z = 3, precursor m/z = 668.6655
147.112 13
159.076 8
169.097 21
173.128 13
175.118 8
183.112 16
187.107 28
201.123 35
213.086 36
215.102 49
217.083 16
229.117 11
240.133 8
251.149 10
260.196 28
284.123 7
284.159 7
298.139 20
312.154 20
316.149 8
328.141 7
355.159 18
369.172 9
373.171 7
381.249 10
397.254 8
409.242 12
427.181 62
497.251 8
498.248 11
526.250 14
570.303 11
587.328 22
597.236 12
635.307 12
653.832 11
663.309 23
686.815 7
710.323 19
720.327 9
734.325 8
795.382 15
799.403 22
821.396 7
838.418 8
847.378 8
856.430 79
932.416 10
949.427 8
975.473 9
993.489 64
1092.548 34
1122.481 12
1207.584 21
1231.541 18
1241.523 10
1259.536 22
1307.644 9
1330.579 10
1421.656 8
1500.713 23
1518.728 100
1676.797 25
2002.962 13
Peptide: VDISAPDVDVHGPDW[Trp->Kynurenin]HLK
Confidence: strong, 90%
PTMs: oxidation to kynurenine on W15 | Backbone bonds with an ion: 14 of 17 | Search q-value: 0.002 | From protein: Neuroblast differentiation-associated protein AHNAK (AHNAK, Q09666) | Species: Homo sapiens | Order not shown by the fragments: V1-D2, P6-D7, P13-D14
Marked peaks: 1518.73 -> y13, 856.43 -> y7, 993.49 -> y8, 427.18 -> internal PDVD, 215.10 -> b2, 213.09 -> internal PD, 201.12 -> internal IS, 1092.55 -> y9, 187.11 -> a2, 260.20 -> y2, 1676.80 -> y15, 663.31 -> internal PDVDVH, 1500.71 -> y13-H2O, 587.33 -> y4, 799.40 -> y6, 1207.58 -> y10, 169.10 -> internal AP, 298.14 -> internal DIS-H2O, 312.15 -> internal PDV, 183.11 -> internal IS-H2O, 795.38 -> y14++, 526.25 -> internal PDVDV, 147.11 -> y1, 173.13 -> internal IS-CO, 229.12 -> internal DI, 570.30 -> y4-NH3, 653.83 -> y11++, 251.15 -> internal HL, 975.47 -> y8-H2O, 838.42 -> y7-H2O, 497.25 -> y8++, 316.15 -> internal DIS, 159.08 -> internal SA, 397.25 -> y3, 284.12 -> internal APD, 328.14 -> internal W[Trp->Kynurenin]H

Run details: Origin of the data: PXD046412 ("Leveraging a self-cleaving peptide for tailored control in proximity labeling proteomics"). The sample under study is from Homo sapiens. The study tests a T2A self-cleaving peptide and a non-cleavable mutant as matched controls for TurboID proximity labeling, so that the protein of interest is present in both experimental and control setups. It is applied to find interactors of the glucocorticoid receptor and the SARS-CoV-2 nucleocapsid and NSP7 proteins in doxycycline-inducible human cells. Cleaved with trypsin. The peptides were measured on Q Exactive HF. Charge deconvolution was applied to those fragments whose charge was readable.